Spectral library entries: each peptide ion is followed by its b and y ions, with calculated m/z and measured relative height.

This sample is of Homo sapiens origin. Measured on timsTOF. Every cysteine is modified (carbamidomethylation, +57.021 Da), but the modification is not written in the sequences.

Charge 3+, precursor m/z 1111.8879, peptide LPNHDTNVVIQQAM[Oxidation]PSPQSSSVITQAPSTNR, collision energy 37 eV
1116.040;1000 "y21++"
786.902;947 "y15++"
993.989;851 "b18++"
1086.590;798 "y10+"
715.873;755 "b13++"
574.294;660 "y5+"
645.331;660 "y6+"
1345.166;606 "b25++"
1347.686;606 "y13+"
1174.071;596 "b22++"
1052.010;521 "y20++"
1380.685;521 "b26++"
1103.584;511 "b10+"
1124.537;468 "b21++"
1173.622;340 "y11+"

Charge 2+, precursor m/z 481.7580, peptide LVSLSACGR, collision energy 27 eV
750.356;1000 "y7+"
300.192;492 "b3+"
463.208;437 "y4+"
550.240;327 "y5+"
663.324;246 "y6+"
849.425;191 "y8+"

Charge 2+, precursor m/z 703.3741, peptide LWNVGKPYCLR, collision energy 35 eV
708.350;1000 "y5+"
570.303;695 "b5+"
300.171;625 "b2+"
1106.578;586 "y9+"
414.214;578 "b3+"
992.535;555 "y8+"
698.398;531 "b6+"
893.466;531 "y7+"
288.203;477 "y2+"
836.445;461 "y6+"
611.297;273 "y4+"

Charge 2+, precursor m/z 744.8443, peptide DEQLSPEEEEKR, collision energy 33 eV
373.135;1000 "b3+"
486.219;959 "b4+"
1003.469;847 "y8+"
245.077;755 "b2+"
819.384;643 "y6+"
1116.553;643 "y9+"
916.437;633 "y7+"
1314.570;592 "b11+"
561.299;571 "y4+"
690.342;571 "y5+"
1186.475;102 "b10+"
1244.612;102 "y10+"

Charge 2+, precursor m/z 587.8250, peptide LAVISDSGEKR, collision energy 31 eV
691.337;1000 "y6+"
891.453;976 "y8+"
1000.531;536 "b10+"
576.310;520 "y5+"
990.521;488 "y9+"
778.369;480 "y7+"
1061.559;400 "y10+"

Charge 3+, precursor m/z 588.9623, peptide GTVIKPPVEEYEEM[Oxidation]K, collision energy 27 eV
585.255;1000 "y9++"
607.327;817 "b11++"
499.324;683 "b5+"
697.829;675 "y11++"
803.905;675 "y13++"
973.382;642 "y7+"
715.297;575 "y5+"
1169.503;567 "y9+"
633.782;550 "y10++"
1266.556;350 "y10+"
844.339;192 "y6+"

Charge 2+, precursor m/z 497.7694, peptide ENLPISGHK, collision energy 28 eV
638.362;1000 "y6+"
848.426;274 "b8+"
454.230;263 "b4+"
428.225;212 "y4+"
541.309;208 "y5+"
341.193;201 "y3+"
751.446;197 "y7+"
284.172;124 "y2+"